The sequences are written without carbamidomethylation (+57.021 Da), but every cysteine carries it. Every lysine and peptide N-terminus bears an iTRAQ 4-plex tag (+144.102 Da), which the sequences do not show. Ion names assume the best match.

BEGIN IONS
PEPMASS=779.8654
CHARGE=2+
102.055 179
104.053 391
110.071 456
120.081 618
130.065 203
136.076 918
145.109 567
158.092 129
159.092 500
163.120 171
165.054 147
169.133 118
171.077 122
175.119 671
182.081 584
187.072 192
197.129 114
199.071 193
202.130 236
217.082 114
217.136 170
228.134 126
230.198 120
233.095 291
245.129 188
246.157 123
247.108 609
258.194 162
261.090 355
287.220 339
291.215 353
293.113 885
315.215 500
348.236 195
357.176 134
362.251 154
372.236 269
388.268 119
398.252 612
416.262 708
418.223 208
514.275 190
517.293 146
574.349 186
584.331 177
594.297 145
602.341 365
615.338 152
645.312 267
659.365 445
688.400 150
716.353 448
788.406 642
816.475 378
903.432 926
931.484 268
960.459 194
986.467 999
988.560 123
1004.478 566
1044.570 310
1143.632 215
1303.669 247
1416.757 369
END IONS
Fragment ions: y1 (182.081), b1 (202.130), b2 (315.215), b3 (416.262), b4 (602.341), b5 (659.365), b6 (788.406), b7 (903.432), b8 (1004.478), y2-H2O (293.113), b3-H2O (398.252), b4-H2O (584.331), b8-H2O (986.467), a2 (287.220), a3 (388.268), a4 (574.349), int(GE) (187.072), int(DT-H2O) (199.071), int(DT) (217.082), int(ME-CO) (233.095), int(ME) (261.090), E immonium (102.055), M immonium (104.053), Y immonium (136.076), W immonium (159.092), whole tag (145.109)
ID: GITWGEDTLMEY (99%)
Elemental formula: C67[13C]3H103N14[15N]O23S; Calculated mass: 1557.7143 Da; Precursor mass error: +1.3 ppm; Matched intensity: 57%; Bond coverage: 9 of 11; Protein's organism: Mus musculus; Precursor neutral mass: 1557.716 Da; Peptide ends: one end was not made by the enzyme; Stretches of unproven order: L9-E11

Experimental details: Organism: Mus musculus. Conditions of this sample: material: sperm; itraq mix: Cmtm4 knockout and wild type. The proteins underwent trypsin digestion. Spectra were acquired on Q Exactive.